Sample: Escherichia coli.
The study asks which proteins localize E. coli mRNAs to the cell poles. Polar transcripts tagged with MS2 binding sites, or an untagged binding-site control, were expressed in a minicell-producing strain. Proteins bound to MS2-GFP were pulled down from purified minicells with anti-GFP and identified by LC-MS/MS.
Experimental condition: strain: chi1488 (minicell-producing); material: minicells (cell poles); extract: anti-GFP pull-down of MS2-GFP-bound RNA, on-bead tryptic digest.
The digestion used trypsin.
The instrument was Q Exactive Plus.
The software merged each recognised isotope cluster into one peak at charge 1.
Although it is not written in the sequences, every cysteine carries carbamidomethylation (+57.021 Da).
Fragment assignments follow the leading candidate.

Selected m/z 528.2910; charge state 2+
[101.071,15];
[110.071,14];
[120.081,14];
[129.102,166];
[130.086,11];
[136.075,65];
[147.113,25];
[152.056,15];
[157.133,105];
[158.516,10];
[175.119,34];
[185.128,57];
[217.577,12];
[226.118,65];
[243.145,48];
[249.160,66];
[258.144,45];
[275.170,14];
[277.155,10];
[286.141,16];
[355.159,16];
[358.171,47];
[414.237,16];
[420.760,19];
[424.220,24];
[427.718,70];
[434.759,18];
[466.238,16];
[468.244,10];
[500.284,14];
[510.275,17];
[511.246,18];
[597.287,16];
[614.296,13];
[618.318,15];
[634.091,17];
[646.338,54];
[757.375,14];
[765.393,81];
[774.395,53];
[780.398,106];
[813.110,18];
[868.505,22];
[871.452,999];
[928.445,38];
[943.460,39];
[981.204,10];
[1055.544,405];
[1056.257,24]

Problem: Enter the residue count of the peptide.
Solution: 9 residues long.

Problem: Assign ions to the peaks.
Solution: 147.113 = y1 +K | 275.170 = y2 +Q | 646.338 = y5 +ELE | 774.395 = y6 +Q | 871.452 = y7 +P | 185.128 = b2 +LA | 129.102 = y1-H2O | 130.086 = y1-NH3 | 258.144 = y2-NH3 | 757.375 = y6-NH3 | 427.718 = y7-NH3++ | 157.133 = a2 | 226.118 = PQ internal | 355.159 = PQE internal | 468.244 = PQEL internal | 597.287 = PQELE internal | 101.071 = imm. Q

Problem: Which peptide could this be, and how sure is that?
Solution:
1) LAPQELEQK, probability 99%

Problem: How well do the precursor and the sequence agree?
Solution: Calculation gives m/z 528.2902, hence an error of +1.5 ppm.

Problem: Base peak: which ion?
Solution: The ion y7 gives the peak at m/z 871.452; it corresponds to the last 7 residues (PQELEQK), charge 1+.